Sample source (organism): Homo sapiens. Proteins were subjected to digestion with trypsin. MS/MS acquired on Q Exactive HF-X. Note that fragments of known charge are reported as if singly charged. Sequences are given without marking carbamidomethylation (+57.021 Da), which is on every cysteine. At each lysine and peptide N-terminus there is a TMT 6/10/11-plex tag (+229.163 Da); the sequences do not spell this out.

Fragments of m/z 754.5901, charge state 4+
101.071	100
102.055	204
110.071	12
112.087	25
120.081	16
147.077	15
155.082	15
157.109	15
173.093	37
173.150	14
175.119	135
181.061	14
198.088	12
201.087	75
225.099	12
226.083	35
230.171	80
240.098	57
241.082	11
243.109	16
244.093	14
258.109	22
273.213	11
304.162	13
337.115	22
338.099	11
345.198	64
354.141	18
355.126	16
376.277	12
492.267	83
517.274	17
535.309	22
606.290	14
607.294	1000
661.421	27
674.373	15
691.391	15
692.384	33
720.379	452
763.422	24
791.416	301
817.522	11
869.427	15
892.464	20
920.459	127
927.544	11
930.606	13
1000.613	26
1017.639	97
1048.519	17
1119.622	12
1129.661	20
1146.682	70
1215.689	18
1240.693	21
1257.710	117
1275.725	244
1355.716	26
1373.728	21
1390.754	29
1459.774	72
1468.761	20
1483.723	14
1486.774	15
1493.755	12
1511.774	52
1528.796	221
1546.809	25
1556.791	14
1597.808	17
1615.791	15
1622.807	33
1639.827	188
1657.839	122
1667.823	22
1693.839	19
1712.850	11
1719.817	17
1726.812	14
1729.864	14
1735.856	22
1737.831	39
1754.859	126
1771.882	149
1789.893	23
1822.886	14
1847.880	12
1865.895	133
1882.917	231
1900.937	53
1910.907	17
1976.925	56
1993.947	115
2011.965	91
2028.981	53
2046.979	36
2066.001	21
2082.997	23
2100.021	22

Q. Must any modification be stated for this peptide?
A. Yes. To be listed: phosphorylation on S10 and phosphorylation on S11.

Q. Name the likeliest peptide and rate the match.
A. DFDIAEQNES(+79.97)S(+79.97)DEESLRKER [99%]

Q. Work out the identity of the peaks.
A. 101.071 is Q immonium; 102.055 is E immonium; 112.087 is R-NH3 immonium; 120.081 is F immonium; 157.109 is y1-H2O; 173.093 is int AE-CO; 175.119 is y1; 201.087 is int AE; 226.083 is int NE-H2O; 230.171 is whole tag; 240.098 is int EQ-H2O; 243.109 is int QN; 244.093 is int NE; 258.109 is int EQ; 304.162 is y2; 345.198 is b1; 492.267 is b2; 607.294 is b3; 661.421 is y3; 692.384 is a4; 720.379 is b4; 763.422 is a5; 791.416 is b5; 817.522 is y4; 892.464 is a6; 920.459 is b6; 930.606 is y5; 1000.613 is y6-NH3; 1017.639 is y6; 1048.519 is b7; 1129.661 is y7-NH3; 1146.682 is y7; 1257.710 is y8-H2O; 1275.725 is y8; 1373.728 is y9-NH3; 1390.754 is y9; 1459.774 is y10-H3PO4

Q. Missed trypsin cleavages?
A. Cleavage did not occur after R17 and K18; the total is 2.

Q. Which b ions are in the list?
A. b1, b2, b3, b4, b5, b6 and b7.